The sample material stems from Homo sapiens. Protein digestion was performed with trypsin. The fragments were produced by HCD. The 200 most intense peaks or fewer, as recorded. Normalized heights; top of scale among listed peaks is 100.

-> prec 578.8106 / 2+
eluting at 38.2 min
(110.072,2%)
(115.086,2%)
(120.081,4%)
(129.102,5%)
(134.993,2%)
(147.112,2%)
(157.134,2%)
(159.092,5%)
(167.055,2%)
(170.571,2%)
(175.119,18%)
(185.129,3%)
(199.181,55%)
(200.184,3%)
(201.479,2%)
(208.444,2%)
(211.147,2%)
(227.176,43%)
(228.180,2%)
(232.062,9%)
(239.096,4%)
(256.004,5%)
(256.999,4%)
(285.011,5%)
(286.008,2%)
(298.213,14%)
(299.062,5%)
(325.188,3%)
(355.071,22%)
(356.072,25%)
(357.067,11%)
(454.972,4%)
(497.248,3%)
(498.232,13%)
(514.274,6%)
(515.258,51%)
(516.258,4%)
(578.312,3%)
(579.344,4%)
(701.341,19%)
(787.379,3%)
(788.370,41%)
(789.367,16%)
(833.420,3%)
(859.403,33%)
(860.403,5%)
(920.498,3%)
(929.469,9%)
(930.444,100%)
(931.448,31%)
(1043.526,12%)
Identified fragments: 175.119 (y1+) | 515.258 (y4+) | 701.341 (y5+) | 788.370 (y6+) | 859.403 (y7+) | 930.444 (y8+) | 1043.526 (y9+) | 227.176 (b2+) | 298.213 (b3+) | 497.248 (y4-H2O+) | 498.232 (y4-NH3+) | 199.181 (a2+) | 157.134 (int. LA-CO) | 185.129 (int. LA) | 159.092 (immonium W) | 200.184 (a2+ M+1) | 228.180 (b2+ M+1) | 516.258 (y4+ M+1) | 789.367 (y6+ M+1) | 860.403 (y7+ M+1) | 931.448 (y8+ M+1)
Interpretation: ILAASWPQN(+0.98)R
Confidence in the match: 80%
Runners-up: ILAASWPQ(+0.98)NR, 20%
Protein's organism: Homo sapiens | Precursor neutral mass: 1155.607 Da